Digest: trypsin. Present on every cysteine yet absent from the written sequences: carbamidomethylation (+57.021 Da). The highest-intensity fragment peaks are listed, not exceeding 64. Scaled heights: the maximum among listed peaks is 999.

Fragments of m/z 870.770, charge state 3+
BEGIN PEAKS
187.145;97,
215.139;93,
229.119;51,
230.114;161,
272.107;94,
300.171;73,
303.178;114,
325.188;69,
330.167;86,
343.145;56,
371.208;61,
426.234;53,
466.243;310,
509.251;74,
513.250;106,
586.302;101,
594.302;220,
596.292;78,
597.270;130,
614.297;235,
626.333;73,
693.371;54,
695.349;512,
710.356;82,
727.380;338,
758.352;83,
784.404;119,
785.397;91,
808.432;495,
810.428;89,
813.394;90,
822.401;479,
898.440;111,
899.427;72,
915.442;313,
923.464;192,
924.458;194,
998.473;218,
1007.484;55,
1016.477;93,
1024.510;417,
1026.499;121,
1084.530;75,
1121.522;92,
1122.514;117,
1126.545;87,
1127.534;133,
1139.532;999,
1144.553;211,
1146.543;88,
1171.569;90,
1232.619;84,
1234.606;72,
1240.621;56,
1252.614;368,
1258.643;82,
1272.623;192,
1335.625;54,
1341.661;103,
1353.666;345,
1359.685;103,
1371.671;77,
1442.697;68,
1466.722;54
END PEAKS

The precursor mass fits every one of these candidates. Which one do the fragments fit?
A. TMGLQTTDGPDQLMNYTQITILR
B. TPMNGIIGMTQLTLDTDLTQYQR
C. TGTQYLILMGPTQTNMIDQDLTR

Candidate B: TPMNGIIGMTQLTLDTDLTQYQR. b and y ions that find a matching peak: 0 for A, 16 for B and 0 for C.

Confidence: 99%
Peak annotations:
y2	303.178
y3	466.243
y4	594.302
y5	695.349
y6	808.432
y7	923.464
y8	1024.510
y9	1139.532
y10	1252.614
y11	1353.666
b6	614.297
b7	727.380
b8	784.404
b9	915.442
b10	1016.477
b11	1144.553
y8-NH3	1007.484
y9-H2O	1121.522
y9-NH3	1122.514
y10-H2O	1234.606
b6-H2O	596.292
b6-NH3	597.270
b7-NH3	710.356
b10-H2O	998.473
b11-H2O	1126.545
b11-NH3	1127.534
b12-NH3	1240.621
b13-NH3	1341.661
a6	586.302
int(LT-CO)	187.145
int(LT)	215.139
int(LD)	229.119
int(TQ)	230.114
int(TLD)	330.167
int(PMN)	343.145
int(PMNGI)	513.250
int(PMNGII)	626.333